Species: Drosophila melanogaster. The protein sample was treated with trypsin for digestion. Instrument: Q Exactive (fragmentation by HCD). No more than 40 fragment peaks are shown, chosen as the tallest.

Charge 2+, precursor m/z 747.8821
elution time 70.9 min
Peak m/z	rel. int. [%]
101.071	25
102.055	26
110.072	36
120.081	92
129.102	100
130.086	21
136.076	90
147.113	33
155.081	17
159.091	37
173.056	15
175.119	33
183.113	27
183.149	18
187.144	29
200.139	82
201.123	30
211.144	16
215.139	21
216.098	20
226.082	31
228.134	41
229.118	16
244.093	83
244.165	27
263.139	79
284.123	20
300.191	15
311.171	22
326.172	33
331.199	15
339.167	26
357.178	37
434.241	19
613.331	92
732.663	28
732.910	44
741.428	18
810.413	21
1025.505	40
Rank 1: ENLLSQGFTAWTK (99%)
Calculated monoisotopic mass: 1493.7514 Da
Cleavages seen: 6 of 12
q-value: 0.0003
Organism: Drosophila melanogaster
Peak annotations: 147.11 y1; 434.24 y3; 810.41 y7; 1025.51 y9; 244.09 b2; 357.18 b3; 129.10 y1-H2O; 130.09 y1-NH3; 226.08 b2-H2O; 339.17 b3-H2O; 102.06 a1; 216.10 a2; 101.07 Q immonium; 120.08 F immonium; 159.09 W immonium